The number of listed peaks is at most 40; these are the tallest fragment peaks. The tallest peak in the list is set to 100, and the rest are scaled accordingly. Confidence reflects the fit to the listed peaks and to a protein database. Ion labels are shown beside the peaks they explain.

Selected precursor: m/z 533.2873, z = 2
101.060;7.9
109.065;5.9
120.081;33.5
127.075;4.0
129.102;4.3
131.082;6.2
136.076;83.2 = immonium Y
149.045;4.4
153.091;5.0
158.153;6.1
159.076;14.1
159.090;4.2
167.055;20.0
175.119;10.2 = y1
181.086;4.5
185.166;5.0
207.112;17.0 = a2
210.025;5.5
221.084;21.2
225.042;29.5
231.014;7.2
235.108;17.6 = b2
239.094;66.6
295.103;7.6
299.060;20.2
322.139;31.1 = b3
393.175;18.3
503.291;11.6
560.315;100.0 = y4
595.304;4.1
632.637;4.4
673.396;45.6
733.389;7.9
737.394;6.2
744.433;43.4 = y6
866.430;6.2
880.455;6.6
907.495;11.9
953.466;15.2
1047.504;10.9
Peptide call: AYSLAKEQR
Est. probability: 75%
Runners-up: AYSALKEQR - 15%
The peaks leave doubt about the order of one residue pair.
Observed mass: 1064.560 Da

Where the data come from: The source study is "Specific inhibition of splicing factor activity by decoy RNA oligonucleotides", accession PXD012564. Sample source (organism): Homo sapiens. The sample: strain: HEK293; material: nuclear extract; extract: biotinylated RNA oligonucleotide pull-down. enzyme=trypsin. MS used: Q Exactive. Where isotope peaks gave a fragment's charge, it was converted to its singly charged m/z.